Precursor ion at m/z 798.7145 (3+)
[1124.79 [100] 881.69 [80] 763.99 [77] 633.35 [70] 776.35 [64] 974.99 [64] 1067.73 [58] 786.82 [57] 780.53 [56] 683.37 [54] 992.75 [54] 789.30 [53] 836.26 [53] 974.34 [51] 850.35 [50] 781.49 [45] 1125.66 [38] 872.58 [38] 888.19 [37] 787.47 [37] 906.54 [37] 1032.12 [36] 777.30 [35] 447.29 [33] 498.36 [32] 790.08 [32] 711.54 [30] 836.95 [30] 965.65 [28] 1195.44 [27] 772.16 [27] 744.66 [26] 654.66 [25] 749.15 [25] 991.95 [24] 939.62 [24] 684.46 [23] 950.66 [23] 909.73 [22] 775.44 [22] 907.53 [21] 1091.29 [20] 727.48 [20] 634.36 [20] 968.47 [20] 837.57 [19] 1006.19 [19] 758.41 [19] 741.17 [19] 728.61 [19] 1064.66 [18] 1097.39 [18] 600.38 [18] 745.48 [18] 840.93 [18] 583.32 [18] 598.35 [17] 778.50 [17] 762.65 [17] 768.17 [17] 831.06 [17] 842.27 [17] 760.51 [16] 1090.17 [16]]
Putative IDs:
- KLSPEGVDIFLDC(pam)LC(cam)GEDANK - fair, 75%
Measured neutral mass: 2393.122 Da
Assigned peaks:
447.29,y4
598.35,y10^2
600.38,b11^2
633.35,y6
634.36,y6 M+1
711.54,b7
775.44,y7-18
881.69,b15^2
906.54,y8
907.53,y8 M+1
939.62,b9
965.65,b17-18^2
974.34,b17^2
1032.12,b18^2
1067.73,b19^2
1124.79,b20^2
1195.44,y10

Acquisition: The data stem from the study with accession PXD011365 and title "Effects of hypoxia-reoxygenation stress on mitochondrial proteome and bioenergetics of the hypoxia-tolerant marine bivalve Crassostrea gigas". The sample was sourced from Magallana gigas. Recorded for this sample: material: gill mitochondria; extract: phosphoprotein-enriched mitochondrial proteins. The enzyme used for digestion was trypsin. Acquired with CID fragmentation. Fragment tolerance: 0.5 m/z.